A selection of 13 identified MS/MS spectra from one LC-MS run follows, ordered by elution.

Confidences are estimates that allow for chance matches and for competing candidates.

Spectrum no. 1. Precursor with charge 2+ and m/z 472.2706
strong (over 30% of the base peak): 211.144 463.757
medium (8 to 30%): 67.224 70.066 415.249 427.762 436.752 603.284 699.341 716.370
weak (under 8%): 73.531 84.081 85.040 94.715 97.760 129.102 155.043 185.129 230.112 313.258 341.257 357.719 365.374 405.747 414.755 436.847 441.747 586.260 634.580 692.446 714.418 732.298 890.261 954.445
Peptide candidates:
* KVIDANQR: 0.85
Protein: Oxysterol-binding protein-related protein 6 (OSBPL6, Q9BZF3)
Taxon: Homo sapiens
Neutral mass: 942.527 Da
Order not fixed by the main ion series: K1-V2, D4-R8
Interpreted peaks: 463.757 (prec-NH3^2); 211.144 (b(2)-NH3); 716.370 (y(6)); 603.284 (y(5)); 699.341 (y(6)-NH3); 84.081 (imm. K-NH3); 313.258 (a(3)); 341.257 (b(3)); 586.260 (y(5)-NH3)

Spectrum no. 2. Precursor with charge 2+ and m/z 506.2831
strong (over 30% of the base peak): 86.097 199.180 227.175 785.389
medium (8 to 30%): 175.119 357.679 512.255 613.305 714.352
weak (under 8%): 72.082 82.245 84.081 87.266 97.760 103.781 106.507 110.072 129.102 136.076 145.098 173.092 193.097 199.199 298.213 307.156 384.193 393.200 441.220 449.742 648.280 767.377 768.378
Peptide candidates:
* LIATTAHER: 0.99
Protein: Tyrosine-protein kinase ZAP-70 (ZAP70, P43403)
Taxon: Homo sapiens
Neutral mass: 1010.552 Da
Order not fixed by the main ion series: H7-E8
Interpreted peaks: 86.097 (imm. L/I); 199.180 (a(2)); 785.389 (y(7)); 227.175 (b(2)); 714.352 (y(6)); 613.305 (y(5)); 175.119 (y(1)); 512.255 (y(4)); 357.679 (y(6)^2); 307.156 (y(5)^2); 441.220 (y(3)); 393.200 (y(7)^2); 298.213 (b(3)); 384.193 (y(7)-H2O^2); 767.377 (y(7)-H2O); 110.072 (imm. H); 449.742 (y(8)^2); 145.098 (internal AT-CO); 173.092 (internal AT)

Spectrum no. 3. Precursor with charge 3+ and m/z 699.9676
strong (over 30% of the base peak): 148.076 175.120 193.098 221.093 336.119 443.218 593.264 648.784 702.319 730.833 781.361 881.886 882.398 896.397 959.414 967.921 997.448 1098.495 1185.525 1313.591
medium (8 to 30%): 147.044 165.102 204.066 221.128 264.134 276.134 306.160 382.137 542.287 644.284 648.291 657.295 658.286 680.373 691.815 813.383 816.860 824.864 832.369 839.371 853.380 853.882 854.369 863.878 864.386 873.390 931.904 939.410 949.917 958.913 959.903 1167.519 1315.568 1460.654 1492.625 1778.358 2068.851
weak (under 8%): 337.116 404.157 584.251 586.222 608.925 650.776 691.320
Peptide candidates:
* YGDGGSTFQSTTGHC[+57.0215]VHMR: 0.99
Protein: Heterogeneous nuclear ribonucleoprotein H (HNRNPH1, P31943)
Taxon: Homo sapiens
Neutral mass: 2096.881 Da
Order not fixed by the main ion series: none
Interpreted peaks: 1185.525 (y(10)); 896.397 (y(7)); 443.218 (y(3)); 997.448 (y(8)); 221.093 (b(2)); 702.319 (y(5)); 193.098 (a(2)); 881.886 (y(16)^2); 648.784 (y(11)-NH3^2); 1313.591 (y(11)); 967.921 (y(18)^2); 593.264 (y(10)^2); 175.120 (y(1)); 1098.495 (y(9)); 781.361 (y(13)^2); 730.833 (y(12)^2); 336.119 (b(3)); 959.414 (y(18)-NH3^2); 824.864 (y(14)^2); 853.882 (y(15)^2 iso1); 839.371 (y(6)); 306.160 (y(2)); 657.295 (y(11)^2); 939.410 (y(17)^2); 1460.654 (y(12)); 542.287 (y(4)); 853.380 (y(15)^2); 648.291 (y(11)-H2O^2); 276.134 (internal FQ); 958.913 (y(18)-H2O^2); 873.390 (y(16)-NH3^2); 1167.519 (y(10)-H2O)

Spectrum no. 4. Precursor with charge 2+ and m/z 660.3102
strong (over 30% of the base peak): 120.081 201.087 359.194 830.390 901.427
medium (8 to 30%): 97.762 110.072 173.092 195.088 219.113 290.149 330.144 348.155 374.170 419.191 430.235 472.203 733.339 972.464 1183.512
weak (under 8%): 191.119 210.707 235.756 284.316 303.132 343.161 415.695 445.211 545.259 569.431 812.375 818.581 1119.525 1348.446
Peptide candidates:
* AEFAAPSTDAPDK: 0.99
Protein: Exosome complex component RRP43 (EXOSC8, Q96B26)
Taxon: Homo sapiens
Neutral mass: 1318.606 Da
Order not fixed by the main ion series: A1-E2, S7-T8, P11-K13
Interpreted peaks: 830.390 (y(8)); 120.081 (imm. F); 201.087 (b(2)); 359.194 (y(3)); 901.427 (y(9)); 219.113 (internal FA); 348.155 (b(3)); 419.191 (b(4)); 173.092 (a(2)); 290.149 (internal FAA); 972.464 (y(10)); 472.203 (internal PSTDA); 733.339 (y(7)); 330.144 (b(3)-H2O); 430.235 (y(4)); 545.259 (y(5)); 191.119 (internal FA-CO); 812.375 (y(8)-H2O); 1119.525 (y(11)); 415.695 (y(8)^2)

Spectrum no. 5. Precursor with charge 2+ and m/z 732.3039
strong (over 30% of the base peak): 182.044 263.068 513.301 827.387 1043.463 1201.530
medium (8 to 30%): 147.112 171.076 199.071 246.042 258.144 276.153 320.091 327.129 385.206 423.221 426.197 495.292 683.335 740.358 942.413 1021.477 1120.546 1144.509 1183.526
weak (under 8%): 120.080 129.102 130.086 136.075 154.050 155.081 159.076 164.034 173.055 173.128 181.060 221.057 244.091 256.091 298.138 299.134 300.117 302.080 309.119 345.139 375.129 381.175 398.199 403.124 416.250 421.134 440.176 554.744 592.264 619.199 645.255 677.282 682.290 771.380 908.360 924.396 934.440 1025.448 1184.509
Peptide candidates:
* DM[+15.9949]GTTDSGPYFEK: 0.99
Protein: Trinucleotide repeat-containing gene 6B protein (TNRC6B, Q9UPQ9)
Taxon: Homo sapiens
Neutral mass: 1462.593 Da
Order not fixed by the main ion series: D1-M2, P9-Y10
Interpreted peaks: 1201.530 (y(11)); 827.387 (y(7)); 1043.463 (y(9)); 263.068 (b(2)); 942.413 (y(8)); 199.071 (b(2)-CH4SO); 740.358 (y(6)); 423.221 (y(3)); 683.335 (y(5)); 258.144 (y(2)-H2O); 147.112 (y(1)); 320.091 (b(3)); 1183.526 (y(11)-H2O); 276.153 (y(2)); 1144.509 (y(10)); 129.102 (y(1)-H2O); 130.086 (y(1)-NH3); 256.091 (b(3)-CH4SO); 421.134 (b(4)); 403.124 (b(4)-H2O); 1184.509 (y(11)-NH3); 136.075 (imm. Y); 120.080 (imm. F); 155.081 (internal GP); 592.264 (y(11)-H2O^2); 159.076 (internal GT); 1025.448 (y(9)-H2O); 619.199 (b(6)-H2O); 440.176 (internal YFE); 924.396 (y(8)-H2O); 302.080 (b(3)-H2O)

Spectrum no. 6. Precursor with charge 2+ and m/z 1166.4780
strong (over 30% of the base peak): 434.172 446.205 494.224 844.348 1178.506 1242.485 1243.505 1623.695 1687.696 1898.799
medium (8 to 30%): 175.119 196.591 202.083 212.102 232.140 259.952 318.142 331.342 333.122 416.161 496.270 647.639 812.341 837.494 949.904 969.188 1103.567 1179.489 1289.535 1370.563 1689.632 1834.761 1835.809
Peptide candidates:
* NSMTPNPGYQPSM[+15.9949]NTSDMMGR: 0.85
Protein: AT-rich interactive domain-containing protein 1A (ARID1A, O14497)
Taxon: Homo sapiens
Neutral mass: 2330.941 Da
Order not fixed by the main ion series: N1-S2, P5-N6, P7-Y9, P11-D17
Interpreted peaks: 1242.485 (y(11)); 844.348 (y(15)^2); 1623.695 (y(15)-CH4SO); 1687.696 (y(15)); 1898.799 (y(17)); 446.205 (internal PGYQ); 434.172 (b(4)); 494.224 (y(4)); 333.122 (b(3)); 1370.563 (y(12)); 232.140 (y(2)); 949.904 (y(17)^2); 416.161 (b(4)-H2O); 212.102 (internal PN); 175.119 (y(1)); 202.083 (b(2))

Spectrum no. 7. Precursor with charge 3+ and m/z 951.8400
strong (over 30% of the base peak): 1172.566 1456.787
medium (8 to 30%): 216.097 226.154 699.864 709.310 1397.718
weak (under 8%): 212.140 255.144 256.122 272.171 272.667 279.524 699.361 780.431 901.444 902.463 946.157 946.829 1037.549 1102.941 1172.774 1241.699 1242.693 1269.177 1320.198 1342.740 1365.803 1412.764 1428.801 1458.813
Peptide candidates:
* NTTPLPRPPPGLTNPKPSSPWSSTAPR: 0.90
Protein: Trinucleotide repeat-containing gene 6B protein (TNRC6B, Q9UPQ9)
Taxon: Homo sapiens
Neutral mass: 2852.498 Da
Order not fixed by the main ion series: N1-T2, P4-R7, P8-L12, P15-K16, P17-S19, P20-A25, P26-R27
Interpreted peaks: 1172.566 (y(11)); 1456.787 (b(14)); 226.154 (internal PK); 216.097 (b(2)); 1397.718 (y(13)); 780.431 (b(7)); 1269.177 (y(24)^2); 1242.693 (b(12) iso1); 901.444 (y(8)); 946.157 (prec-NH3^3); 1342.740 (b(13)); 1241.699 (b(12)); 1428.801 (a(14)); 699.361 (y(13)^2); 255.144 (y(2)-NH3); 1037.549 (y(20)^2); 272.171 (y(2))

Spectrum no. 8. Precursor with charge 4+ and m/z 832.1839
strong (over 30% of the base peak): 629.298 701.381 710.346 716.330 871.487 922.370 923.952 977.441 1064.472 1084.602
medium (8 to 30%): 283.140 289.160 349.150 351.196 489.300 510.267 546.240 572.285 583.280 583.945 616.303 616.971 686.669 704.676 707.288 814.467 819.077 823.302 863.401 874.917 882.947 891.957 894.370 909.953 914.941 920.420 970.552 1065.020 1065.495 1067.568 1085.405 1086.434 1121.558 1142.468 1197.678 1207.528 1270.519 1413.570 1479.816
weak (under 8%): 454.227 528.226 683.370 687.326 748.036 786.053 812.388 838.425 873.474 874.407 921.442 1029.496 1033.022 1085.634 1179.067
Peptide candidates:
* HSPSHPVGPKPHLDNM[+15.9949]VPNALNVGLPDLQTK: 0.90
Protein: Trinucleotide repeat-containing gene 6B protein (TNRC6B, Q9UPQ9)
Taxon: Homo sapiens
Neutral mass: 3324.706 Da
Order not fixed by the main ion series: H1-H5, P6-M16, P18-N19, P26-D27, L28-K31
Interpreted peaks: 701.381 (y(6)); 871.487 (y(8)); 923.952 (b(17)^2); 1084.602 (y(10)); 710.346 (b(20)^3); 283.140 (internal PNA); 970.552 (y(9)); 583.280 (b(16)^3); 1065.020 (b(20)^2); 546.240 (b(5)); 1479.816 (y(14)); 489.300 (y(4)); 351.196 (y(6)^2); 510.267 (internal PNALN); 686.669 (b(19)^3); 914.941 (b(17)-H2O^2); 616.303 (b(17)^3); 1121.558 (b(21)^2); 814.467 (y(7)); 1197.678 (y(11)); 819.077 (b(23)^3); 1067.568 (y(10)-NH3); 683.370 (y(6)-H2O); 1029.496 (b(19)^2); 786.053 (b(22)^3); 528.226 (b(5)-H2O); 874.407 (b(16)^2); 748.036 (b(21)^3); 454.227 (internal PDLQ)

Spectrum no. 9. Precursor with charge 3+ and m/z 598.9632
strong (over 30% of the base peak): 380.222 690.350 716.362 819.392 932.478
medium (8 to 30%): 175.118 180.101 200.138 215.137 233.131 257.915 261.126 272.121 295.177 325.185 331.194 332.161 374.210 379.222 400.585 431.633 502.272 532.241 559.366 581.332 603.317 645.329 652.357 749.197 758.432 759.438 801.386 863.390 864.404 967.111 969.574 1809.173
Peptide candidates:
* LM[+15.9949]AEALAM[+15.9949]IESTQQAR: 0.99
Protein: Protein kinase C theta type (PRKCQ, Q04759)
Taxon: Homo sapiens
Neutral mass: 1793.868 Da
Order not fixed by the main ion series: L1-M2, E4-A5, Q14-A15
Interpreted peaks: 690.350 (y(6)); 819.392 (y(7)); 716.362 (b(7)); 932.478 (y(8)); 261.126 (b(2)); 175.118 (y(1)); 603.317 (y(5)); 645.329 (b(6)); 801.386 (y(7)-H2O); 332.161 (b(3)); 863.390 (b(8)); 502.272 (y(4)); 532.241 (b(5)); 233.131 (a(2)); 374.210 (y(3)); 272.121 (internal AEA)

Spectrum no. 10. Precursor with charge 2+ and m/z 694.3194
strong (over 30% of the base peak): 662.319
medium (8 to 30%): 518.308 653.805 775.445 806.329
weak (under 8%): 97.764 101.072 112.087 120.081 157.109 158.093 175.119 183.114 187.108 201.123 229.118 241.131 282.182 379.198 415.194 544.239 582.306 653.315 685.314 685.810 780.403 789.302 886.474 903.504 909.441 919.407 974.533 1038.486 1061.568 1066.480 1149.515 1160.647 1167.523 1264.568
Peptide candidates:
* REEEFDLFM[+15.9949]R: 0.99
Protein: SWI/SNF-related matrix-associated actin-dependent regulator of chromatin subfamily A member 2 (SMARCA2, P51531)
Taxon: Homo sapiens
Neutral mass: 1386.624 Da
Order not fixed by the main ion series: R1-E3, F5-D6
Interpreted peaks: 662.319 (prec-CH4SO^2); 806.329 (b(6)); 518.308 (y(4)-CH4SO); 1038.486 (a(8)); 175.119 (y(1)); 582.306 (y(4)); 919.407 (b(7)); 120.081 (imm. F); 685.810 (prec-NH3^2); 1066.480 (b(8)); 685.314 (prec-H2O^2); 1167.523 (y(9)-CH4SO); 789.302 (b(6)-NH3); 157.109 (y(1)-H2O); 909.441 (y(7)-CH4SO); 1149.515 (b(9)-CH4SO); 544.239 (b(4)); 415.194 (b(3)); 780.403 (y(6)-CH4SO); 158.093 (y(1)-NH3); 112.087 (imm. R-NH3)

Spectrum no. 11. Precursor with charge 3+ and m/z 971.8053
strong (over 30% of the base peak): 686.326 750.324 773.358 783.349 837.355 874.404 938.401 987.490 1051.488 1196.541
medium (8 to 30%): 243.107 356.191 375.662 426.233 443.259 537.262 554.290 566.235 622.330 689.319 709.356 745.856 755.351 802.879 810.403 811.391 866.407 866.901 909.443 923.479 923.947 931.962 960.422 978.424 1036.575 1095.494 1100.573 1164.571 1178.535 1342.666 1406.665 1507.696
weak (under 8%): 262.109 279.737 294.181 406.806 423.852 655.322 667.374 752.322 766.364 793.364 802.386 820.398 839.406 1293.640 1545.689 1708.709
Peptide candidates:
* FAGQNQHPSGATPTLNQLLTSPSPM[+15.9949]M[+15.9949]R: 0.90
Protein: AT-rich interactive domain-containing protein 1B (ARID1B, Q8NFD5)
Taxon: Homo sapiens
Neutral mass: 2912.394 Da
Order not fixed by the main ion series: F1-H7, P8-A11, P13-L15, P22-S23, P24-R27
Interpreted peaks: 750.324 (y(6)); 938.401 (y(8)); 686.326 (y(6)-CH4SO); 874.404 (y(8)-CH4SO); 837.355 (y(7)); 987.490 (y(9)-CH4SO); 1196.541 (b(12)); 1051.488 (y(9)); 773.358 (y(7)-CH4SO); 783.349 (b(7)); 243.107 (internal QN); 1178.535 (b(12)-H2O); 1100.573 (y(10)-CH4SO); 554.290 (internal PTLNQ); 866.901 (b(17)-NH3^2); 811.391 (b(16)^2); 1164.571 (y(10)); 356.191 (internal LNQ); 1095.494 (b(11)); 931.962 (b(18)^2); 802.879 (b(16)-NH3^2); 426.233 (internal PTLN); 566.235 (y(4)); 866.407 (b(17)-H2O^2); 375.662 (y(6)^2); 755.351 (a(7)); 1406.665 (y(12)); 1342.666 (y(12)-CH4SO); 745.856 (b(15)-NH3^2); 802.386 (b(16)-H2O^2); 667.374 (internal PTLNQL)

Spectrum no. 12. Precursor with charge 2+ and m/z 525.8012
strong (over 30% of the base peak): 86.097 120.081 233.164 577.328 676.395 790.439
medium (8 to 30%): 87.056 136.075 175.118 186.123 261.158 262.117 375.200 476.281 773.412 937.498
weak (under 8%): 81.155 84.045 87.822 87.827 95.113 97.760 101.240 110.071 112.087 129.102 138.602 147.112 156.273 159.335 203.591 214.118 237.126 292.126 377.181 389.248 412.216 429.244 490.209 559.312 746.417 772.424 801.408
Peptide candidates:
* LFNVTSTLR: 0.99
Protein: Programmed cell death 1 ligand 1 (CD274, Q9NZQ7)
Taxon: Homo sapiens
Neutral mass: 1049.588 Da
Order not fixed by the main ion series: T7-L8
Interpreted peaks: 790.439 (y(7)); 86.097 (imm. L/I); 120.081 (imm. F); 577.328 (y(5)); 233.164 (a(2)); 676.395 (y(6)); 261.158 (b(2)); 476.281 (y(4)); 175.118 (y(1)); 375.200 (b(3)); 186.123 (internal NV-CO); 262.117 (internal FN); 773.412 (y(7)-NH3); 87.056 (imm. N); 937.498 (y(8)); 214.118 (internal NV); 112.087 (imm. R-NH3); 772.424 (y(7)-H2O); 559.312 (y(5)-H2O); 389.248 (y(3))

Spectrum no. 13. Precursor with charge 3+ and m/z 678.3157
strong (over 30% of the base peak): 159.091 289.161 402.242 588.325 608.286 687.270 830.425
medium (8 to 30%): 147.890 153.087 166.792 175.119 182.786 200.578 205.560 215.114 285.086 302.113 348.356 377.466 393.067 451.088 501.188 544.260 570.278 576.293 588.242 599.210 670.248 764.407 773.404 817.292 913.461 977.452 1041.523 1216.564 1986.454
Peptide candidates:
* WDAENAIQQM[+15.9949]GGQWLGGR: 0.99
Protein: Cytotoxic granule associated RNA binding protein TIA1 (TIA1, P31483)
Taxon: Homo sapiens
Neutral mass: 2031.925 Da
Order not fixed by the main ion series: W1-D2, A3-A6, I7-Q9, G12-Q13
Interpreted peaks: 830.425 (y(8)); 289.161 (y(3)); 588.325 (y(5)); 402.242 (y(4)); 159.091 (imm. W); 687.270 (b(6)); 670.248 (b(6)-NH3); 977.452 (y(9)); 175.119 (y(1)); 599.210 (b(5)-NH3); 1041.523 (y(10)-CH4SO); 913.461 (y(9)-CH4SO); 773.404 (y(7)); 302.113 (b(2)); 215.114 (y(2)-NH3)

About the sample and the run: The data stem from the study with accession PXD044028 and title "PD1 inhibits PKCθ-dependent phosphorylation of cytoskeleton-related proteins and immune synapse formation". The sample analysed here came from Homo sapiens. Recorded for this sample: material: primary CD4 T cells; extract: anti-PKCθ immunoprecipitation. The digesting enzyme was trypsin.